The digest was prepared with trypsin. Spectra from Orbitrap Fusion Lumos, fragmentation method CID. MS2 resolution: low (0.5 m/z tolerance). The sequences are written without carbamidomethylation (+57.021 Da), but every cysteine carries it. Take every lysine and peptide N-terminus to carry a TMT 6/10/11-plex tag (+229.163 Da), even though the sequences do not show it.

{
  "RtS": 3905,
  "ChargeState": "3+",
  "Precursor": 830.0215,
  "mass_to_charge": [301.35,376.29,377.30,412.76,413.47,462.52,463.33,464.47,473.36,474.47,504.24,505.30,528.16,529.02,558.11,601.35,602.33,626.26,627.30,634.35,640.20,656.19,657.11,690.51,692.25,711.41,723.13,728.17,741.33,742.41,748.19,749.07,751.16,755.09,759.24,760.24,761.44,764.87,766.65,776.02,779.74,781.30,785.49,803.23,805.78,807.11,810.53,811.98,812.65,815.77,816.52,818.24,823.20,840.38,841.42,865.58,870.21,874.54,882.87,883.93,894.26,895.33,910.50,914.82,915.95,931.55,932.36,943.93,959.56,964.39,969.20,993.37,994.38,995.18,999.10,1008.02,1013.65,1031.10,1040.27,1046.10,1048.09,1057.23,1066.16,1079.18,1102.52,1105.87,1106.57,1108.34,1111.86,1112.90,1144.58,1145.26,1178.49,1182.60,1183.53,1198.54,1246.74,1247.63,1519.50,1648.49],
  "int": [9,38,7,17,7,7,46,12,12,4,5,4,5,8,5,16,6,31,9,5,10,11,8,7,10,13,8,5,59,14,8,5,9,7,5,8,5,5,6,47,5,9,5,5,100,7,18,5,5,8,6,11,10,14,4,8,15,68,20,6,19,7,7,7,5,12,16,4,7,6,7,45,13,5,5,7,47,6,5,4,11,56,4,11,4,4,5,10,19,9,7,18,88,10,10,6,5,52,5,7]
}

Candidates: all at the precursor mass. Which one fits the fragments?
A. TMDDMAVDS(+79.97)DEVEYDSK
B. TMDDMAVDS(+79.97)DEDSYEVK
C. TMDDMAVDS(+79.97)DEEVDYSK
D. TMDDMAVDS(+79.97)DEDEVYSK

C, i.e. TMDDMAVDS(+79.97)DEEVDYSK. Matching the b and y ions to the spectrum gives 16 for A, 13 for B, 18 for C and 15 for D.

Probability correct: 99%
Fragment assignments: 376.29: y1, 377.30: y1 iso1, 463.33: y2, 464.47: y2 iso1, 626.26: y3, 627.30: y3 iso1, 692.25: b4, 711.41: b11-H3PO4++, 741.33: y4, 742.41: y4 iso1, 748.19: y10++, 751.16: b11-H2O++, 760.24: b11++, 776.02: b12-H3PO4++, 815.77: b12-H2O++, 823.20: b5, 840.38: y5, 841.42: y5 iso1, 874.54: b13++, 882.87: b14-H3PO4++, 894.26: b6, 895.33: b6 iso1, 964.39: b15-H3PO4++, 993.37: b7, 994.38: b7 iso1, 1008.02: b16-H3PO4++, 1013.65: b15++ or y15++, 1048.09: b16-H2O++, 1057.23: b16++, 1079.18: y16++, 1108.34: b8, 1519.50: b11, 1648.49: b12